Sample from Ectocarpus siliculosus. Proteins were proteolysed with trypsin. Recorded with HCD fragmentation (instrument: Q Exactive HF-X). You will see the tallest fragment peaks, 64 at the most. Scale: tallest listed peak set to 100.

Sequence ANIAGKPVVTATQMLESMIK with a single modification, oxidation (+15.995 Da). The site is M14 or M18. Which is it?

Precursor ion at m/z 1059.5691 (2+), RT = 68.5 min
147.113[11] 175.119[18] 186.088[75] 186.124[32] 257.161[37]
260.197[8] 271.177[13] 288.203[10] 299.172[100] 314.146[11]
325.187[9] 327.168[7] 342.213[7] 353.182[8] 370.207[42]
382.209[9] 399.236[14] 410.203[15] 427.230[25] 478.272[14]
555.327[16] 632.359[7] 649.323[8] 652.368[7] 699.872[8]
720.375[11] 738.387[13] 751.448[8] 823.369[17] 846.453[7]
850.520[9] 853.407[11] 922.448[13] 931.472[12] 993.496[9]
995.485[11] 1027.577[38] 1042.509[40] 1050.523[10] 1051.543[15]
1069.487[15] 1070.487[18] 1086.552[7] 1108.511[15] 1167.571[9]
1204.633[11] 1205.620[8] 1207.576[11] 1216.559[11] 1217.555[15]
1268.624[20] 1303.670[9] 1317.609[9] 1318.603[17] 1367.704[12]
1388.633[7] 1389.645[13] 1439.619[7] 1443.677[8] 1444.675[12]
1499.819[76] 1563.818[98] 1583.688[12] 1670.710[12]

So it is M14: ANIAGKPVVTATQM(ox)LESMIK. The observation of y4 at 478.272 and b14++ at 699.872 is consistent with M14 and inconsistent with M18.

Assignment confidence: 98%
Fragment annotation:
mz,ion
147.113,y1
186.088,b2
186.124,int GK
257.161,int AGK
260.197,y2
271.177,a3
299.172,b3
342.213,a4
353.182,b4-NH3
370.207,b4
399.236,a5
410.203,b5-NH3
427.230,b5
478.272,y4
555.327,b6
652.368,b7
699.872,b14++
751.448,b8
846.453,y15++
850.520,b9
995.485,y8
1027.577,precursor-CH4SO++
1167.571,y10
1204.633,y11-CH4SO
1268.624,y11
1367.704,y12
1499.819,y14-CH4SO
1563.818,y14